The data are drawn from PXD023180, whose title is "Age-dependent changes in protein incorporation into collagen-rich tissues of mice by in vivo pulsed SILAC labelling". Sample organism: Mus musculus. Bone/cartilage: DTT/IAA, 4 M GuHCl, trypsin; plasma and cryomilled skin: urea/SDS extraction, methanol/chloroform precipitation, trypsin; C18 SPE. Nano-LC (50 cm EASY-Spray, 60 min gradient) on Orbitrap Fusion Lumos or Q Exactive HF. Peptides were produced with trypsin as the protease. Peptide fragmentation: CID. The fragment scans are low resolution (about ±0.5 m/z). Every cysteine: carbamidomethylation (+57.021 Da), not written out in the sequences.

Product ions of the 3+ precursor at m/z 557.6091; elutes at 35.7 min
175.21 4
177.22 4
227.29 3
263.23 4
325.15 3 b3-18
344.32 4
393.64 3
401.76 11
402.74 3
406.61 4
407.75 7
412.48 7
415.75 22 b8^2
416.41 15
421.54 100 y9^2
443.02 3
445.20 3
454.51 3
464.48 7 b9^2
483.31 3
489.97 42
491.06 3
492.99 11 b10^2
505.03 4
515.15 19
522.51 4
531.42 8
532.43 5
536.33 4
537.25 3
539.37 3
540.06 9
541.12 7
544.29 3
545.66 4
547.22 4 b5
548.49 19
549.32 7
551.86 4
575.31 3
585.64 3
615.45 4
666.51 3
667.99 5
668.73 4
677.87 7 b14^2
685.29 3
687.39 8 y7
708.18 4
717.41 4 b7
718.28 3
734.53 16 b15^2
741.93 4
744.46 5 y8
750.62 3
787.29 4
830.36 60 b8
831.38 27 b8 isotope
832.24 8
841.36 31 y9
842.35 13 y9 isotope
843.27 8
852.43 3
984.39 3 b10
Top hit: GERGFP[Oxidation]GLPGPSGEP[Oxidation]GK, more likely than not, 70%
Observed mass: 1669.805 Da